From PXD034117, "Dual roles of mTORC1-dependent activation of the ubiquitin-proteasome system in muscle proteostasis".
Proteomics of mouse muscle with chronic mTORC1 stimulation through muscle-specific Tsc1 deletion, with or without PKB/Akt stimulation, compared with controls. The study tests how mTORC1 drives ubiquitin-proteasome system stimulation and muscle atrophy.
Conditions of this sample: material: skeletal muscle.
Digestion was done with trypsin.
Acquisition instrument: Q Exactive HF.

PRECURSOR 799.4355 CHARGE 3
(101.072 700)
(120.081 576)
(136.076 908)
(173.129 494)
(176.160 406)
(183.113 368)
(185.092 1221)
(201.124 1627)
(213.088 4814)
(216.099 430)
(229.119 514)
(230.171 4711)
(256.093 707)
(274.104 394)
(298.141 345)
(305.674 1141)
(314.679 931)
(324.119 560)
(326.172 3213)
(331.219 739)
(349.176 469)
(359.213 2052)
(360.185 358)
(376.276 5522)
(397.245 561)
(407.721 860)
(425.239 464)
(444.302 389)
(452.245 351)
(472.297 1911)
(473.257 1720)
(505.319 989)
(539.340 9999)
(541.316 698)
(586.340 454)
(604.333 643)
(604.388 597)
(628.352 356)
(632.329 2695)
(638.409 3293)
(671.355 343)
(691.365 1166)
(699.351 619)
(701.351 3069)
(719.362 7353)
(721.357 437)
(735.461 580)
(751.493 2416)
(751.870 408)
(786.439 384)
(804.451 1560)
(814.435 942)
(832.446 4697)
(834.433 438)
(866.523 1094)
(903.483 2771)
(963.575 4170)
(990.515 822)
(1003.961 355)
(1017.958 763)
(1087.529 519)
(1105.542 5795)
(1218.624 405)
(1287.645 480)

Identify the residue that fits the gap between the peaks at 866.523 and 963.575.
The gap comes to 97.052. The residue that fits is proline (P), residue mass 97.053.

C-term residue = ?
Residue: lysine (K).

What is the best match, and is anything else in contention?
[+229.1629]-ELC[+57.0215]SLASDLSQPDLVYK[+229.1629] - very high, 99%

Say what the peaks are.
101.07 = imm(Q); 136.08 = imm(Y); 173.13 = int SL-28; 183.11 = int SL-18; 185.09 = int PD-28; 201.12 = int SL; 213.09 = int PD; 216.10 = int SQ; 229.12 = int DL; 230.17 = tag ion; 256.09 = int ASD-18; 274.10 = int ASD; 326.17 = int PDL; 331.22 = a1; 359.21 = b1; 376.28 = y1; 425.24 = int PDLV; 444.30 = a2; 472.30 = b2; 539.34 = y2; 604.33 = a3; 632.33 = b3; 638.41 = y3; 691.37 = a4; 701.35 = b4-18; 719.36 = b4; 751.49 = y4; 804.45 = a5; 814.44 = b5-18; 832.45 = b5; 866.52 = y5; 903.48 = b6; 963.58 = y6; 990.52 = b7; 1087.53 = b8-18; 1105.54 = b8; 1218.62 = b9; 1287.65 = b10-18

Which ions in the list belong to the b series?
b1, b2, b3, b4, b5, b6, b7, b8 and b9.

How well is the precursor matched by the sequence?
m/z (calc) = 799.4310; error = +5.7 ppm.